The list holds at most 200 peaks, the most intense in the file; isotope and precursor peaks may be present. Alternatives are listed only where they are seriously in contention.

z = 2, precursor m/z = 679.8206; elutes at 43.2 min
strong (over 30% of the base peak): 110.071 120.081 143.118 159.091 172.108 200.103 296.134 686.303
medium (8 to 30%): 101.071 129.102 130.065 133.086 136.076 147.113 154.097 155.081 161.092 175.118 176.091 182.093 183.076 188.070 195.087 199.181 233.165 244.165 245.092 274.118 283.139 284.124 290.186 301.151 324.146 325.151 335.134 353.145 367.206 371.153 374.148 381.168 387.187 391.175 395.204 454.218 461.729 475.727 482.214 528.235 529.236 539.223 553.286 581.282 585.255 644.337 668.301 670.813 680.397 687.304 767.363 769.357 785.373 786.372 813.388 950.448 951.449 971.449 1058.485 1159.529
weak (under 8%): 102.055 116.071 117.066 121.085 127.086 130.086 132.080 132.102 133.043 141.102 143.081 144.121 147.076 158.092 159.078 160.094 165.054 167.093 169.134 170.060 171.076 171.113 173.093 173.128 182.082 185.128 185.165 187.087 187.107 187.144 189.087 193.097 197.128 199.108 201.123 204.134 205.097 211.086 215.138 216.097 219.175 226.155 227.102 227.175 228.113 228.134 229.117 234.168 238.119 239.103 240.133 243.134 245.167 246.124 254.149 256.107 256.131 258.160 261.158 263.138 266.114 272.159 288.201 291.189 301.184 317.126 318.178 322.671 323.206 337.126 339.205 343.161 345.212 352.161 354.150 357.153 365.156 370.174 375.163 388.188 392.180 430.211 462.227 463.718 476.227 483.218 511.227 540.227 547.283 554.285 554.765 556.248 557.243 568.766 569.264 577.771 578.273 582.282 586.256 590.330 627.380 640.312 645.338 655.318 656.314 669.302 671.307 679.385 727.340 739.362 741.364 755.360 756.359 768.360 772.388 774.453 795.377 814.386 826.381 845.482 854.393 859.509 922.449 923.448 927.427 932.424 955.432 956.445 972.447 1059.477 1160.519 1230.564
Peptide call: QATSWVTGHWW
How sure: almost certain, 99%
Modified residues: none; Calculated mass: 1357.6204 Da; Matched intensity: 49%; Cleavages seen: 10 of 10; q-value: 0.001; Residues the ladder does not order: none
Assigned peaks:
101.071 → a1
110.071 → imm(H)
155.081 → internal-AT-H2O
159.091 → imm(W)
160.094 → imm(W) M+1
161.092 → internal-TS-CO
167.093 → internal-GH-CO
171.076 → internal-TS-H2O
172.108 → a2
173.093 → internal-AT
173.128 → internal-VT-CO
182.093 → b2-H2O
183.076 → b2-NH3
187.087 → y1-H2O
189.087 → internal-TS
195.087 → internal-GH
200.103 → b2
201.123 → internal-VT
205.097 → y1
246.124 → internal-SW-CO
256.107 → internal-SW-H2O
274.118 → internal-SW
283.139 → b3-H2O
284.124 → b3-NH3
296.134 → internal-TGH
301.151 → b3
324.146 → internal-HW
357.153 → internal-TSW-H2O
370.174 → b4-H2O
371.153 → b4-NH3
375.163 → internal-TSW
381.168 → internal-GHW
391.175 → y2
392.180 → y2 M+1
395.204 → internal-VTGH
475.727 → b9-H2O++
476.227 → b9-H2O++ M+1
482.214 → internal-TGHW
483.218 → internal-TGHW M+1
528.235 → y3
529.236 → y3 M+1
556.248 → b5-H2O
568.766 → b10-H2O++
569.264 → b10-NH3++
577.771 → b10++
578.273 → b10++ M+1
585.255 → y4
586.256 → y4 M+1
655.318 → b6-H2O
670.813 → p-H2O++
686.303 → y5
687.304 → y5 M+1
756.359 → b7-H2O
767.363 → y6-H2O
768.360 → y6-H2O M+1
785.373 → y6
786.372 → y6 M+1
813.388 → b8-H2O
814.386 → b8-H2O M+1
950.448 → b9-H2O
951.449 → b9-H2O M+1
971.449 → y7
972.447 → y7 M+1
1058.485 → y8
1159.529 → y9
1230.564 → y10

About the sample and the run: Protease for the digest: trypsin. Fragmentation by HCD; spectra measured on Q Exactive.